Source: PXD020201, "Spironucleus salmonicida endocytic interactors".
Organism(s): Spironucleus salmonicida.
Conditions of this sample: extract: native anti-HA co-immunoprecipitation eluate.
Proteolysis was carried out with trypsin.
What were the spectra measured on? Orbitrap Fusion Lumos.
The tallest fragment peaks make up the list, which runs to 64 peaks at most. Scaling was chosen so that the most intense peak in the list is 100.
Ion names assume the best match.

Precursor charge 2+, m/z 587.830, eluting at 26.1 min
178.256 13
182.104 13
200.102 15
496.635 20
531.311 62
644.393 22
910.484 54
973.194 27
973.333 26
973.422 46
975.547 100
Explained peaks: 531.311 y5, 644.393 y6, 975.547 y9, 200.102 b2
Best hit: AQSMILPSSLK
Estimated confidence: 90%
Other contenders: none in contention
Molecular formula: C51H91N13O16S | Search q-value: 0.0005 | From protein: RING Zn-finger domain-containing protein (SS50377_16724, V6LHB9) | Protein's organism: Spironucleus salmonicida | Neutral mass: 1173.645 Da | Order not shown by the fragments: A1-Q2, S3-I5, P7-K11